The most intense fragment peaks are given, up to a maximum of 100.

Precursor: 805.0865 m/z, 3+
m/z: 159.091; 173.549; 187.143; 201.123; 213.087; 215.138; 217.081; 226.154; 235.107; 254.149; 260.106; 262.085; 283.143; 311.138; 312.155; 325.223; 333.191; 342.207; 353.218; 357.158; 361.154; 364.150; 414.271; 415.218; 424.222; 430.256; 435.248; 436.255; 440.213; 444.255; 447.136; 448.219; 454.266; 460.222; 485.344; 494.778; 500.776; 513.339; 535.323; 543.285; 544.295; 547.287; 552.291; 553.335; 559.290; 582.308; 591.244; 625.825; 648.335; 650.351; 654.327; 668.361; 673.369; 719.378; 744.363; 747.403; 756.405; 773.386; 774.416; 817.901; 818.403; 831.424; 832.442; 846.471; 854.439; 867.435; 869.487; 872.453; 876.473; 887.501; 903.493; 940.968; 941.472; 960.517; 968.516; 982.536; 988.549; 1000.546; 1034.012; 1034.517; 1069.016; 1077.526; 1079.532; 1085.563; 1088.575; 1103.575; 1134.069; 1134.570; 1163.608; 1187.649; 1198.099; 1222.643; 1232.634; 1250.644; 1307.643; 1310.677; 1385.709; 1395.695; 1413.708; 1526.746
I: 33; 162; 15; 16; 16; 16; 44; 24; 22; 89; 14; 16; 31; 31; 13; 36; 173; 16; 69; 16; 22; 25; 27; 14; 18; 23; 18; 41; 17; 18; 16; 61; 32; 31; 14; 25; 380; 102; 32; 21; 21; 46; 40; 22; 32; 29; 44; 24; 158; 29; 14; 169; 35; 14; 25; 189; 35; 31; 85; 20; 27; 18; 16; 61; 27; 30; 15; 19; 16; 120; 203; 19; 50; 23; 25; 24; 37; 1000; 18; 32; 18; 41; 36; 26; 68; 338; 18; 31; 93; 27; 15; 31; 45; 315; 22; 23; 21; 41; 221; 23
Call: KATLVC(cam)TITDFYPGVVTVDWK (firm, 99%)
Mods: carbamidomethylation on C6 | Chemical formula: C112H173N25O32S | Share of listed intensity explained: 77% | Bonds covered: 17 of 20 | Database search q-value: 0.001 | Neutral mass: 2412.238 Da | Specificity: one end was not made by the enzyme
Fragment annotation: 159.091 Imm-W, 187.143 internal TL-CO, 201.123 internal VT, 215.138 internal TL, 217.081 internal TD, 254.149 internal PGV, 260.106 internal VC(cam), 262.085 internal C(cam)T, 283.143 internal FY-CO, 311.138 internal FY, 333.191 y2, 353.218 internal PGVV, 361.154 internal VC(cam)T, 364.150 internal TDF, 414.271 b4, 415.218 internal VTVD, 435.248 b8-H2O++, 444.255 b8++, 448.219 y3, 454.266 internal PGVVT, 485.344 a5, 494.778 b9++, 500.776 y9++, 513.339 b5, 543.285 b10-H2O++, 547.287 y4, 552.291 b10++, 553.335 internal PGVVTV, 582.308 y10++, 625.825 b11++, 648.335 y5, 673.369 b6, 747.403 y6, 756.405 b7-H2O, 774.416 b7, 846.471 y7, 869.487 b8-H2O, 887.501 b8, 903.493 y8, 982.536 y9-H2O, 988.549 b9, 1000.546 y9, 1085.563 b10-H2O, 1103.575 b10, 1134.069 b20++, 1134.570 y20-NH3++, 1163.608 y10, 1222.643 a11, 1232.634 b11-H2O, 1250.644 b11, 1310.677 y11, 1385.709 a12, 1395.695 b12-H2O, 1413.708 b12, 1526.746 y13

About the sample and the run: The sample material stems from Mus musculus. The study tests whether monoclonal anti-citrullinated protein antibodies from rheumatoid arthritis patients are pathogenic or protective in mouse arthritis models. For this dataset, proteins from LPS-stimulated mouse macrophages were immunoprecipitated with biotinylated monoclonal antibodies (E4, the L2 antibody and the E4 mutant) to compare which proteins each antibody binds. Recorded for this sample: material: macrophage protein extract; treatment: LPS stimulation overnight; dose: 500 ng/ml LPS; extract: immunoprecipitation with biotinylated monoclonal antibody. Digestion of the proteins employed trypsin. Acquisition details: instrument Orbitrap Fusion Lumos, fragmentation HCD.